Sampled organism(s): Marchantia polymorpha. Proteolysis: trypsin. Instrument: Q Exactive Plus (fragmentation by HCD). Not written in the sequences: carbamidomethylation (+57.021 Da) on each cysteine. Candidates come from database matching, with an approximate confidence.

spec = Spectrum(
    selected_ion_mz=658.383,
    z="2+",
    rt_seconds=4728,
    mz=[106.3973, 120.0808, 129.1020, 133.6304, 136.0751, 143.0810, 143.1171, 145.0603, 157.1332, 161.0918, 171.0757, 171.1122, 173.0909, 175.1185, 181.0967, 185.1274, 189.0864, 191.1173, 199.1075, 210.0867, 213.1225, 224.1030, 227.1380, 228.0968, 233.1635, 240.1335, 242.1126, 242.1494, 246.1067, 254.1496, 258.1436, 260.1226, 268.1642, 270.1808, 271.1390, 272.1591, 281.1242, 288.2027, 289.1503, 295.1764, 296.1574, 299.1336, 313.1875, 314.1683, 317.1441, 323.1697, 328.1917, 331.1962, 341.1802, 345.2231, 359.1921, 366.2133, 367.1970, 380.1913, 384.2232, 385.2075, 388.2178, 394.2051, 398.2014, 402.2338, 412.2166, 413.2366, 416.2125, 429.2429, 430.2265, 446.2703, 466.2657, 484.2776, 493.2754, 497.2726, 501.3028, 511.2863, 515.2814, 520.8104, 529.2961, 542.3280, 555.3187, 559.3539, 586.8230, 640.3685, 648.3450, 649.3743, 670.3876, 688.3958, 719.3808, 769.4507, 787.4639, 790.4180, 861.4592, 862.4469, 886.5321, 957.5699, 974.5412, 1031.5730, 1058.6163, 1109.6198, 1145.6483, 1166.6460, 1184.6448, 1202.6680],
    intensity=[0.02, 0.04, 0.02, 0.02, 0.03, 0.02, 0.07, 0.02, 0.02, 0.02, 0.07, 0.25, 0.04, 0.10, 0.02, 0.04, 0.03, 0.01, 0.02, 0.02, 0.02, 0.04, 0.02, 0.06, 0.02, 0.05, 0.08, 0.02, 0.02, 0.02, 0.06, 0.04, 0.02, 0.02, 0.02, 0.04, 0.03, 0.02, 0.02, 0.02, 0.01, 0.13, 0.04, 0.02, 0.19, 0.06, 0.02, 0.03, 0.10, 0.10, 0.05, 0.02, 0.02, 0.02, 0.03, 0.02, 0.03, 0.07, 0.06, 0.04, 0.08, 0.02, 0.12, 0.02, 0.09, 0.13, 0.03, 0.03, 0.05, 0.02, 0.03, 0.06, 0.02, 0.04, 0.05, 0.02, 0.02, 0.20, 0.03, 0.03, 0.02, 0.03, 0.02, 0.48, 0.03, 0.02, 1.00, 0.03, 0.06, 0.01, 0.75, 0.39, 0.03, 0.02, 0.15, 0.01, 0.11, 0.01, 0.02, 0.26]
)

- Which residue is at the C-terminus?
  The residue is arginine (R).

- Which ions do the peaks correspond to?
  175.1185 y1+ +R, 288.2027 y2+ +L, 345.2231 y3+ +G, 446.2703 y4+ +T, 559.3539 y5+ +L, 688.3958 y6+ +E, 787.4639 y7+ +V, 886.5321 y8+ +V, 957.5699 y9+ +A, 1058.6163 y10+ +T, 1145.6483 y11+ +S, 1202.6680 y12+ +G, 171.1122 b2+ +IG, 258.1436 b3+ +S, 359.1921 b4+ +T, 430.2265 b5+ +A, 529.2961 b6+ +V, 429.2429 y4-NH3+, 542.3280 y5-NH3+, 670.3876 y6-H2O+, 769.4507 y7-H2O+, 520.8104 y10-H2O++, 240.1335 b3-H2O+, 341.1802 b4-H2O+, 412.2166 b5-H2O+, 511.2863 b6-H2O+, 143.1171 a2+, 331.1962 a4+, 402.2338 a5+, 501.3028 a6+, 649.3743 prec-H2O++, 145.0603 int GS, 161.0918 int ST-CO, 171.0757 int ST-H2O, 173.0909 int TA, 189.0864 int ST, 228.0968 int GST-H2O, 242.1126 int STA-H2O, 246.1067 int GST, 254.1496 int TAV-H2O, 260.1226 int STA, 270.1808 int AVV, 272.1591 int TAV, 317.1441 int GSTA

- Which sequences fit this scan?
  IGSTAVVELTGLR
Estimated probability: 99%

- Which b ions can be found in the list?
  b2, b3, b4, b5 and b6.

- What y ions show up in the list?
  y1, y2, y3, y4, y5, y6, y7, y8, y9, y10, y11 and y12.

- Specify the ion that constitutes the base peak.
  Peak m/z 787.4639 -> y7+: the last 7 residues (VELTGLR), charge 1+.

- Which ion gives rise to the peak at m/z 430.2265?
  mz=430.2265; ion=b5+; description=the first 5 residues (IGSTA), charge 1+